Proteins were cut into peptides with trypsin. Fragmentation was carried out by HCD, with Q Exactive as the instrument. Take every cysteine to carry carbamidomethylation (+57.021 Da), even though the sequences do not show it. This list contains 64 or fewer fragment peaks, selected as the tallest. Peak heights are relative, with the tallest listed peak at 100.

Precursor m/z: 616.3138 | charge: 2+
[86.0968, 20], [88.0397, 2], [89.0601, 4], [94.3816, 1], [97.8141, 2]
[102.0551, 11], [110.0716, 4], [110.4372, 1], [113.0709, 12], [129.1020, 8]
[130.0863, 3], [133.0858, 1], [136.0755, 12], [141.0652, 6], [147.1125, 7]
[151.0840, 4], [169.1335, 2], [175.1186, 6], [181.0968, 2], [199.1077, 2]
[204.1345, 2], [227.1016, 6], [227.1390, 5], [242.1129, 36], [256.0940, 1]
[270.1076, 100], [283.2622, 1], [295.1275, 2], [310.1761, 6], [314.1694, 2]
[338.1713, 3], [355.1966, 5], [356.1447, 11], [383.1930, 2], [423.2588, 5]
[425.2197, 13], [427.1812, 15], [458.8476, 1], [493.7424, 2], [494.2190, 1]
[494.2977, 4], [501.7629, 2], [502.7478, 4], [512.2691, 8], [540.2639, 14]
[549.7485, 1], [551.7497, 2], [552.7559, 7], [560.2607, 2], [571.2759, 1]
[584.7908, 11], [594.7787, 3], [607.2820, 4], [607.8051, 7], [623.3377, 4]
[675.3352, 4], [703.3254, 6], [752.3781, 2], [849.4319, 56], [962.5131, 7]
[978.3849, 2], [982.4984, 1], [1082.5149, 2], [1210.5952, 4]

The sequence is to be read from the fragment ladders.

Given a precursor m/z of 616.3138 and a charge of 2+, the neutral mass equals 1230.613 Da.

y series (read from the C-terminus; start 19.018, water plus a proton):
y1 147.1125: +128.0947 = K
y2 310.1761: +163.0636 = Y
y3 423.2588: +113.0827 = L/I
y4 494.2977: +71.0389 = A
y5 623.3377: +129.0400 = E
y6 752.3781: +129.0404 = E
y7 849.4319: +97.0538 = P
y8 962.5131: +113.0812 = L/I
From the last y ion to the intact peptide (MH+): 269.11 = a stretch of undetermined residues

b ladder (N-terminus first), start = proton (1.007):
b1 141.0652: +140.0579 = N with the terminal +26.02
b2 270.1076: +129.0424 = E
b3 383.1930: +113.0854 = L/I

[Delta:H(2)C(2)]-NEIPEEALYK, calculated mass 1230.613 Da, is the peptide that was matched. The mass differences alone cannot distinguish L from I.

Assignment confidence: strong
Fragment annotation: y1 +K (147.1125); y2 +Y (310.1761); y3 +L (423.2588); y4 +A (494.2977); y5 +E (623.3377); y6 +E (752.3781); y7 +P (849.4319); y7^2 (425.2197); y8 +I (962.5131); b1 +[Delta:H(2)C(2)]-N (141.0652); b2 +E (270.1076); b3 +I (383.1930); y1-H2O (129.1020); y1-NH3 (130.0863); a1 (113.0709); a2 (242.1129); a3 (355.1966); prec-NH3^2 (607.8051); int(PE-CO) (199.1077); int(PE) (227.1016); int(EAL) (314.1694); int(PEE) (356.1447); int(PEEA) (427.1812); int(PEEAL) (540.2639); int(PEEALY) (703.3254); imm. L/I (86.0968); imm. E (102.0551); imm. Y (136.0755)